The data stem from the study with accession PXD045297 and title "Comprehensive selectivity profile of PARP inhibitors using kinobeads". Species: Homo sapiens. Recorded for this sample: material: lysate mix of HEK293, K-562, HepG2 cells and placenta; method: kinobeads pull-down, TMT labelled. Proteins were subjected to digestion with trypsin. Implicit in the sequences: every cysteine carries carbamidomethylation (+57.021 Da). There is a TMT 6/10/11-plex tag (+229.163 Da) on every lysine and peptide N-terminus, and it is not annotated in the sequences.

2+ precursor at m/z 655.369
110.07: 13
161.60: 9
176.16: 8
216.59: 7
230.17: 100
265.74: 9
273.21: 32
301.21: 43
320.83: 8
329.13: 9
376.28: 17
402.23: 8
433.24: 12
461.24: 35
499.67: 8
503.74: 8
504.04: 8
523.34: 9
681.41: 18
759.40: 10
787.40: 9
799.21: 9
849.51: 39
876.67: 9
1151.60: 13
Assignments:
- whole tag, 230.17
- a(1), 273.21
- b(1), 301.21
- internal CPA, 329.13
- y(1), 376.28
- a(2), 433.24
- b(2), 461.24
- y(2), 523.34
- y(4), 681.41
- b(6), 787.40
- y(6), 849.51
Candidate: ACPAGTFK [98%]
PTMs: only the fixed ones; Calculated mass: 1308.7266 Da; Cleavages seen: 5 of 7; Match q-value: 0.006; From protein: Ephrin type-B receptor 1 (EPHB1, P54762); Organism: Homo sapiens; Residues the ladder does not order: P3-A4, G5-T6